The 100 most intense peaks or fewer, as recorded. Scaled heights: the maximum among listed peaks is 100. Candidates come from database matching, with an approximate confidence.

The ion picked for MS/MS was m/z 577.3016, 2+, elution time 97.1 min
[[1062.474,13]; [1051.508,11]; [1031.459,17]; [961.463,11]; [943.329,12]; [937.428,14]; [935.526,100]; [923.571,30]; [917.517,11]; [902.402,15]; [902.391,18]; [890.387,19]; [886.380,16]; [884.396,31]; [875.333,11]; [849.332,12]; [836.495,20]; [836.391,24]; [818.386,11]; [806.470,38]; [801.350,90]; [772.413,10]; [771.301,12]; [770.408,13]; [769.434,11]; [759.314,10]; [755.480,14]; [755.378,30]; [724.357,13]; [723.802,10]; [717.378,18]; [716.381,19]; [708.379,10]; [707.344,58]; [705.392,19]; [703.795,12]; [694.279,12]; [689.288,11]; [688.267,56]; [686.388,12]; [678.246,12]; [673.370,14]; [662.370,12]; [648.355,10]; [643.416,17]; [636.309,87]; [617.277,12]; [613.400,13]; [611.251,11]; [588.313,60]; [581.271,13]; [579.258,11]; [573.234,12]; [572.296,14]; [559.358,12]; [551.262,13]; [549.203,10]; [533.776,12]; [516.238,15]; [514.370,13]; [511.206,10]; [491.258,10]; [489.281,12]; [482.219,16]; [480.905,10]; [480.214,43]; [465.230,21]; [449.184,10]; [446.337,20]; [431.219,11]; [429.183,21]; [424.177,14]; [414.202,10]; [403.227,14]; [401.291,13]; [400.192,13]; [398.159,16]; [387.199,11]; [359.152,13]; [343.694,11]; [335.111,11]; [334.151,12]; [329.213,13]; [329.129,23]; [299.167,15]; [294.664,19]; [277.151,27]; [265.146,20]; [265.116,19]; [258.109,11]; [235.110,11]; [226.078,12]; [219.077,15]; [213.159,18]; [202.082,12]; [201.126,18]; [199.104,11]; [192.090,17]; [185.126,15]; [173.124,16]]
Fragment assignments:
y3 +LIR	401.291
y4 +I	514.370
y5 +E	643.416
y6 +Y	806.470
y7 +E	935.526
y8^2+ +M	533.776
b2 +SM	219.077
y7-H2O	917.517
b8-H2O	961.463
Proposed peptide: SMEYEILIR, probability 90%
Modifications: none; Molecular formula: C51H84N12O16S; Calculated mass: 1152.5849 Da; Taxon: Mus musculus; Observed mass: 1152.589 Da

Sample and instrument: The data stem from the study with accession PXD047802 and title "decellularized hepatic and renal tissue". Sample source (organism): Mus musculus. Proteolytic enzyme: trypsin. Acquisition was done on impact II.